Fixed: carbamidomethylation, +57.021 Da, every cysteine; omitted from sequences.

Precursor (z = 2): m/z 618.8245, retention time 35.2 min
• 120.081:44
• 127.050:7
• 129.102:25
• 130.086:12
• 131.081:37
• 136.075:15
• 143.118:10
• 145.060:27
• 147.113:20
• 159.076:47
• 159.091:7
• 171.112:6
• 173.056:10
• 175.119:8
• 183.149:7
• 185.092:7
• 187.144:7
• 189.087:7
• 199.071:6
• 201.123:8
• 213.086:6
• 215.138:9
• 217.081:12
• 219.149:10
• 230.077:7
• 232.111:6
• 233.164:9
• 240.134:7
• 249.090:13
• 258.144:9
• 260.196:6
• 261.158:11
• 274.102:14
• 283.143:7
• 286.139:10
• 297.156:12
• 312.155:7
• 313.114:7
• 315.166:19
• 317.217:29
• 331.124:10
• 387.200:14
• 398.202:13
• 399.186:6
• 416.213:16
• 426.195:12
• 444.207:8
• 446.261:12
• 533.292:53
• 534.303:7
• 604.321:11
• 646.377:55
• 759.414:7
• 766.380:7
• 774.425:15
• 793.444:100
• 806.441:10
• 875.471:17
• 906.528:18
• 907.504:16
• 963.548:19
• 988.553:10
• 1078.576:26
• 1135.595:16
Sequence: TGN[+0.9840]GLFLSEGLK
Est. probability: 99%
Elemental formula: C55H89N13O19; Taxon: Homo sapiens; Stretches of unproven order: none
Assigned peaks: 120.081 (imm(F)), 129.102 (y1-H2O), 130.086 (y1-NH3), 131.081 (a2), 143.118 (internal-GL-CO), 145.060 (internal-GN[+0.9840]-CO), 147.113 (y1), 159.076 (b2), 171.112 (internal-GL), 173.056 (internal-GN[+0.9840]), 189.087 (internal-SE-CO), 199.071 (internal-SE-H2O), 201.123 (internal-LS), 217.081 (internal-SE), 230.077 (internal-GN[+0.9840]G), 233.164 (internal-LF-CO), 260.196 (y2), 261.158 (internal-LF), 274.102 (b3), 286.139 (internal-N[+0.9840]GL), 313.114 (b4-H2O), 317.217 (y3), 331.124 (b4), 416.213 (a5), 426.195 (b5-H2O), 444.207 (b5), 446.261 (y4), 533.292 (y5), 646.377 (y6), 793.444 (y7), 906.528 (y8), 963.548 (y9), 1078.576 (y10), 1135.595 (y11)

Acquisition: The sample derives from Homo sapiens. The sample: material: urine; clinical group: healthy; extract: protein fraction (ultrafiltration retentate, digested); fraction: fraction 3-5; method: LC-MS/MS, Q Exactive. Fragmentation technique: HCD.